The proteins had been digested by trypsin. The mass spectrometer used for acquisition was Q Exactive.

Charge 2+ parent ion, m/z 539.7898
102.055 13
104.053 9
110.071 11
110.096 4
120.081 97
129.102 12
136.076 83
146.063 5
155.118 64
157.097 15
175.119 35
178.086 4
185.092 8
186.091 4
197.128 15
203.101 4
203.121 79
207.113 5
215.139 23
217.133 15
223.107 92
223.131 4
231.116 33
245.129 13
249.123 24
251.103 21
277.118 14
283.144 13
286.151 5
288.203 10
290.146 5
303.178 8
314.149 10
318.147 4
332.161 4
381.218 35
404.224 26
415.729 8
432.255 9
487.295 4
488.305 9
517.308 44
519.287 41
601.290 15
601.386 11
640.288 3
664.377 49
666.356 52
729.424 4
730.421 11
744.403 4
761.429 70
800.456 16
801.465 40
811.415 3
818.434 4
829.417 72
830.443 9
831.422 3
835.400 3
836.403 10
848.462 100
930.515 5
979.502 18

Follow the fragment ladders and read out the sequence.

At charge 2+, a precursor m/z of 539.7898 gives a neutral mass of 1077.565 Da.

Beginning at water plus a proton (19.018), read the y ions from the C-terminus:
y1 175.119: +156.101 = R
y2 303.178: +128.059 = Q
y3 404.224: +101.046 = T
y4 517.308: +113.084 = L/I
y5 664.377: +147.069 = F
y6 761.429: +97.052 = P
y7 848.462: +87.033 = S
Last y -> MH+ (whole peptide): 230.11 = a gap, perhaps M + V

b ladder (N-terminus first), start = proton (1.007):
b2 231.116: +230.109 = a gap, perhaps E + T, or M + V
b3 318.147: +87.031 = S

These singly charged ions give only part of the sequence: {230.109}SPFLTQR. L stands for leucine or isoleucine, which have the same mass.

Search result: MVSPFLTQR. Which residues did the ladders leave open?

- MV: calculated 230.109, observed 230.109
Calculated mass 1077.564 Da; observed 1077.565 Da.

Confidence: 0.99
Marked peaks: {"y7+": 848.46, "imm. F": 120.08, "a2+": 203.12, "y6+": 761.43, "y5+": 664.38, "y4+": 517.31, "y6++": 381.22, "y1+": 175.12, "b2+": 231.12, "y3+": 404.22, "internal-LT": 215.14, "internal-PF-CO": 217.13, "internal-SP-CO": 157.10, "internal-LT-H2O": 197.13, "internal-PF": 245.13, "internal-SPF-H2O": 314.15, "imm. M": 104.05, "y7-H2O+": 830.44, "internal-SP": 185.09, "y7-H2O++": 415.73, "y2+": 303.18, "y2-NH3+": 286.15, "internal-SPF": 332.16, "y6-NH3+": 744.40, "b3+": 318.15}
Probably co-isolated: SYYFSGSLR (2+, m/z 540.26): b2+ 251.10, y2+ 288.20, y4+ 432.26, y5+ 519.29, y6+ 666.36, y7+ 829.42